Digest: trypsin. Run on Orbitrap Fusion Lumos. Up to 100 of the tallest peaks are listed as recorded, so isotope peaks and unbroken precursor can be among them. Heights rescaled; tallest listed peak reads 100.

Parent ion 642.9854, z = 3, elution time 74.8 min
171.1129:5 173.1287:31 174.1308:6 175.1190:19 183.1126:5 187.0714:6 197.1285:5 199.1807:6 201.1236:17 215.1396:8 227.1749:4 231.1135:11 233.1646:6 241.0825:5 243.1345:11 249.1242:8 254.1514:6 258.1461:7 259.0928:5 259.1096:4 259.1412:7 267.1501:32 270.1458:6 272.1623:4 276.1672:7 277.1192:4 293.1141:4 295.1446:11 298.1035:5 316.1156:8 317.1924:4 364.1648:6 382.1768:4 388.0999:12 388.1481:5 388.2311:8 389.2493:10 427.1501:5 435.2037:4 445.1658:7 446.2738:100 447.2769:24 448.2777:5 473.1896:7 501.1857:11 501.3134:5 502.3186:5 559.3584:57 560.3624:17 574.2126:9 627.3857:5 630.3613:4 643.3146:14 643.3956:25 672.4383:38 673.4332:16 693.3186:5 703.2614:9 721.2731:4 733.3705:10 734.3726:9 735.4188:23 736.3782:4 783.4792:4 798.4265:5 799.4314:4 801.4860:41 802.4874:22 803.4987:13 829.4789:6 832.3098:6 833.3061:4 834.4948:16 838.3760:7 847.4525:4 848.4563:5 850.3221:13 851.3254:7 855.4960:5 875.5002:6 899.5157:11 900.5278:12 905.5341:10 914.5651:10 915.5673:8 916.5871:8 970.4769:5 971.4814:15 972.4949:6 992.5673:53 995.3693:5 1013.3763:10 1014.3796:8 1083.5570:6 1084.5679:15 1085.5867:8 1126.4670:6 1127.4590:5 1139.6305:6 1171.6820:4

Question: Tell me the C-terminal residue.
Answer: Arginine [R].

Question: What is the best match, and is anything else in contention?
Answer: EFEGEEEYLEILGITR
Estimated probability: 0.99

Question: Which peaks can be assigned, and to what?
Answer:
175.1190 → y1
249.1242 → a2
254.1514 → internal GIT-H2O
259.1096 → b2-H2O
259.1412 → y2-NH3
272.1623 → internal GIT
276.1672 → y2
277.1192 → b2
298.1035 → internal EGE-H2O
316.1156 → internal EGE
388.1481 → b3-H2O
389.2493 → y3
446.2738 → y4
447.2769 → y4 iso1
448.2777 → y4 iso2
559.3584 → y5
560.3624 → y5 iso1
574.2126 → b5-H2O
672.4383 → y6
703.2614 → b6-H2O
721.2731 → b6
783.4792 → y7-H2O
801.4860 → y7
802.4874 → y7 iso1
832.3098 → b7-H2O
833.3061 → b7-H2O iso1
850.3221 → b7
851.3254 → b7 iso1
914.5651 → y8
915.5673 → y8 iso1
995.3693 → b8-H2O
1013.3763 → b8
1014.3796 → b8 iso1
1126.4670 → b9